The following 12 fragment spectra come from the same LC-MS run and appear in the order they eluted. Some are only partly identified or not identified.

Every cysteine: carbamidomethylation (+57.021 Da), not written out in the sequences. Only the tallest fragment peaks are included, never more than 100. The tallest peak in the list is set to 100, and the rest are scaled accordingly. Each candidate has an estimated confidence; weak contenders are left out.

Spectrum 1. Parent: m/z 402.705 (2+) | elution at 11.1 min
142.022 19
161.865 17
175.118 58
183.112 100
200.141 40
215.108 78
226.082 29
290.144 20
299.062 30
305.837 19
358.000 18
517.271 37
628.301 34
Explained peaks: y1 at 175.118, y2 at 290.144, y5 at 517.271, y4-NH3^2 at 215.108
Matches:
1. GMVAGVDR: 70%
2. none of these: 30%
Measured neutral mass: 803.395 Da

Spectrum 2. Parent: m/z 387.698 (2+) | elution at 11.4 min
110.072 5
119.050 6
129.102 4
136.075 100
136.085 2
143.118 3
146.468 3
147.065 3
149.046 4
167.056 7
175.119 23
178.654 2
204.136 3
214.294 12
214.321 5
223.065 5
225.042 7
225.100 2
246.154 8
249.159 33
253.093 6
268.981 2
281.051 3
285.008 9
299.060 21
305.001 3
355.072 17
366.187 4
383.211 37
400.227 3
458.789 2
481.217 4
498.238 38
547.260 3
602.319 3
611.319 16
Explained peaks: nothing assigned
Matches: not identified
Measured neutral mass: 773.381 Da

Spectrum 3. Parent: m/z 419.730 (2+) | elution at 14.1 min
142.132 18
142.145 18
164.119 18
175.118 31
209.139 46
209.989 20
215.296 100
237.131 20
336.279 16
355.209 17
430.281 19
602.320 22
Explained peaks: y1 at 175.118, y4 at 430.281, y6 at 602.320, b2 at 237.131, a2 at 209.139
Matches:
1. HVGDAIAR: 50%
2. none of these: 50%
Measured neutral mass: 837.445 Da

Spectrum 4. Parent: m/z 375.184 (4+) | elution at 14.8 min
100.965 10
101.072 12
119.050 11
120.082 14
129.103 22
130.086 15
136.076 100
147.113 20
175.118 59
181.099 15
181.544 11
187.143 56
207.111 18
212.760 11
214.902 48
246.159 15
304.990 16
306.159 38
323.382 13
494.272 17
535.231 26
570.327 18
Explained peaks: nothing assigned
Matches: no reliable match
Measured neutral mass: 1496.707 Da

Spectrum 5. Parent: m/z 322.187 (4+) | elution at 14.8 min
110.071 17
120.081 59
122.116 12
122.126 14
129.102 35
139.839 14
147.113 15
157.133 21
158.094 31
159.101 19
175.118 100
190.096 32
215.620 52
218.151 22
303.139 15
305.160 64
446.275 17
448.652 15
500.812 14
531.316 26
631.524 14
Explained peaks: nothing assigned
Matches: unknown
Measured neutral mass: 1284.719 Da

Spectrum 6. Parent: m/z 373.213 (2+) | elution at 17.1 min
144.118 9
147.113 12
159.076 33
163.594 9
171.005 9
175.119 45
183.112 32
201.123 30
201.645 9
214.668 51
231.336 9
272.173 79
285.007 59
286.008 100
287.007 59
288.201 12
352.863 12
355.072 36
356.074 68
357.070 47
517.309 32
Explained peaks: nothing assigned
Matches: unknown
Measured neutral mass: 744.411 Da

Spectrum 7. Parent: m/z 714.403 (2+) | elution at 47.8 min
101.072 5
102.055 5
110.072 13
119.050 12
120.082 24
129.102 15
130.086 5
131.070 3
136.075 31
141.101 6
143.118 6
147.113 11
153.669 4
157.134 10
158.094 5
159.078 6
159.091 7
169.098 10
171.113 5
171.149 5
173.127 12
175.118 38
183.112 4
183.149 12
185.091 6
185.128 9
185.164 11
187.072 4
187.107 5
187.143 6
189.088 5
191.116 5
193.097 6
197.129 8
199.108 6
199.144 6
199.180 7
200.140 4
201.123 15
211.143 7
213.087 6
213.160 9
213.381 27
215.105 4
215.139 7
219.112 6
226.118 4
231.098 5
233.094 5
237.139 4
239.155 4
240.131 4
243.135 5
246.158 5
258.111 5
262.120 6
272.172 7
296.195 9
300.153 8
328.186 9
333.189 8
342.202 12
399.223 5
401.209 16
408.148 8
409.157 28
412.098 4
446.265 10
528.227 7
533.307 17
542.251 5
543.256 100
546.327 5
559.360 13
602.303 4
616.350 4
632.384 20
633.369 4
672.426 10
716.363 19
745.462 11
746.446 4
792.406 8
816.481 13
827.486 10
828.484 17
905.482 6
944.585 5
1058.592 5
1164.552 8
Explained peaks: nothing assigned
Matches: no reliable match
Measured neutral mass: 1426.791 Da

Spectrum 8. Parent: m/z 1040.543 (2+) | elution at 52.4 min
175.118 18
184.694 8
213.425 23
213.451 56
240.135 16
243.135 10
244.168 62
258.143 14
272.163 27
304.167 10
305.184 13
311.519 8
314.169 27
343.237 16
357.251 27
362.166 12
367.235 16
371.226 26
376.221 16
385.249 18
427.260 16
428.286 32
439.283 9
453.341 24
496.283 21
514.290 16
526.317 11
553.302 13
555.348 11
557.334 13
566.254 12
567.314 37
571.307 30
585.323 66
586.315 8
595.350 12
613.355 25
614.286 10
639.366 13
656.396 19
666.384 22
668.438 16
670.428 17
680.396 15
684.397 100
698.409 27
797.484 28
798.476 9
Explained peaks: nothing assigned
Matches: none found
Measured neutral mass: 2079.071 Da

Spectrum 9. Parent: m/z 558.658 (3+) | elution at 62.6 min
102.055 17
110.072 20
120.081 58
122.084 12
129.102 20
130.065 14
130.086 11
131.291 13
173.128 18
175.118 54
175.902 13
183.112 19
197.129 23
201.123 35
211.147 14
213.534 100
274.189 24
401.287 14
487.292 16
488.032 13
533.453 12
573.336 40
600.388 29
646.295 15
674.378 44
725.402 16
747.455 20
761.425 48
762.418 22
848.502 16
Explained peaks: y1 at 175.118, y4 at 573.336, b2 at 201.123, b2-H2O at 183.112, a2 at 173.128, imm. E at 102.055
Matches:
1. TVPPRWLPGPRELR: 60%
2. none of these: 40%
Measured neutral mass: 1672.952 Da

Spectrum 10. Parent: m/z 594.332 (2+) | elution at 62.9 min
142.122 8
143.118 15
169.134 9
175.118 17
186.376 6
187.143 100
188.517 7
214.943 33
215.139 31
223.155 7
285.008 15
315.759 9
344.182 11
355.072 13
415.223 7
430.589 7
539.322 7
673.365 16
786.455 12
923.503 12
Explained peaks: nothing assigned
Matches: no confident match
Measured neutral mass: 1186.649 Da

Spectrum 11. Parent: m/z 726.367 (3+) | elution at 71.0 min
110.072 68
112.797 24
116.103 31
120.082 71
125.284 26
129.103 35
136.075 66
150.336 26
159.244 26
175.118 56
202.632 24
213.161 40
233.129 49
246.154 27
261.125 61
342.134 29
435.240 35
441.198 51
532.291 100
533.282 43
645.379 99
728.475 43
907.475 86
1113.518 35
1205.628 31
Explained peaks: nothing assigned
Matches: not identified
Measured neutral mass: 2176.079 Da

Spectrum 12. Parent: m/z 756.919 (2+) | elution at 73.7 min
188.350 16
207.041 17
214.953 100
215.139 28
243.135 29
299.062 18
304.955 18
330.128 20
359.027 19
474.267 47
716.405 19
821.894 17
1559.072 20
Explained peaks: y4 at 474.267, y6 at 716.405, b2 at 243.135, a2 at 215.139, int EEA at 330.128
Matches:
1. LEEALQILEPMVK: 85%
2. none of these: 15%
Theoretical neutral mass: 1511.8269 Da
Bonds covered: 3 of 12
Measured neutral mass: 1511.823 Da
Residues the ladder does not order: L1-E2, E3-I7, L8-E9, P10-K13

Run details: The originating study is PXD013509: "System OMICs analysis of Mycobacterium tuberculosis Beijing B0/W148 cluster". In terms of species, the sample is from Mycobacterium tuberculosis. The sample: material: cells; medium: Middlebrook 7H9 with OADC; extract: whole-cell lysate, in-gel trypsin digest. Cleavage enzyme: trypsin. Instrument used: Q Exactive.